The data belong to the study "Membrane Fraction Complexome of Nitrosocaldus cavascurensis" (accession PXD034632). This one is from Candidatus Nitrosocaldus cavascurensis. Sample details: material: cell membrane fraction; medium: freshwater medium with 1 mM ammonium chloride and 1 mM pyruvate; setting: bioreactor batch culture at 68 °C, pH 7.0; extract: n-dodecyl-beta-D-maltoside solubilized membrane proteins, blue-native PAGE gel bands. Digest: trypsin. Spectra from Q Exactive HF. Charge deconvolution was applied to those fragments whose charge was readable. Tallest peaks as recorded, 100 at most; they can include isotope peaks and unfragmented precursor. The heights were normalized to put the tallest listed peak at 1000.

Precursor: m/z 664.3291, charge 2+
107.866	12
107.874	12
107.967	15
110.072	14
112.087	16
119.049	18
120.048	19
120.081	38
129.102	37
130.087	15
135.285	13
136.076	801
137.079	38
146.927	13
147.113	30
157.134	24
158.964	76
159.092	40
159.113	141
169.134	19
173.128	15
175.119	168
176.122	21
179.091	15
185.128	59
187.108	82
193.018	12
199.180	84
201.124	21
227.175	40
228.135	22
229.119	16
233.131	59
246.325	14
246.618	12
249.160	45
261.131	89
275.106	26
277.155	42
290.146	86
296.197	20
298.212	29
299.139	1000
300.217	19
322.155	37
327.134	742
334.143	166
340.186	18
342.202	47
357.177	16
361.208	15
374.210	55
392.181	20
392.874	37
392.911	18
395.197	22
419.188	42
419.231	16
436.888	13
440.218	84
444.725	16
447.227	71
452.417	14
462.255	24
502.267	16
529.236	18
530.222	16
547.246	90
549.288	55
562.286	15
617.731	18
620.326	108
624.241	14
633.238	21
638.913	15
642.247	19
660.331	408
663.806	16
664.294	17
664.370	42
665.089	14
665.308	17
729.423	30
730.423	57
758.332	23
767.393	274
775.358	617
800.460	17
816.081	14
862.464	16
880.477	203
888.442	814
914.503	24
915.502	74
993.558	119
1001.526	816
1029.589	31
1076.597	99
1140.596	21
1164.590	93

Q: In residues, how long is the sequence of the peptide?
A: Length: 10 residues.

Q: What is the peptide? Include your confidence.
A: YYILDLQEDR
Probability correct: 0.99

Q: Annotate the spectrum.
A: 175.119 (y1); 290.146 (y2); 419.188 (y3); 547.246 (y4); 660.331 (y5); 775.358 (y6); 888.442 (y7); 444.725 (y7++); 1001.526 (y8); 1164.590 (y9); 327.134 (b2); 440.218 (b3); 529.236 (y4-H2O); 530.222 (y4-NH3); 322.155 (y5-NH3++); 758.332 (y6-NH3); 299.139 (a2); 199.180 (int IL-CO); 201.124 (int LD-CO); 227.175 (int IL); 229.119 (int LD); 249.160 (int YI-CO); 277.155 (int YI); 342.202 (int ILD); 357.177 (int DLQ); 112.087 (R-NH3 immonium); 136.076 (Y immonium); 137.079 (Y immonium 13C); 176.122 (y1 13C)

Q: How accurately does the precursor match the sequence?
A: The expected m/z is 664.3301, making the error -1.5 ppm.

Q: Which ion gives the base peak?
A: The peak at m/z 299.139 is assigned to a2, which represents the first 2 residues (YY), charge 1+, minus CO.

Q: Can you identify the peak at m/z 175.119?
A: Assignment for m/z 175.119: y1, i.e. the last residue (R), charge 1+.

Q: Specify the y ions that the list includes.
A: y1, y2, y3, y4, y5, y6, y7, y8 and y9.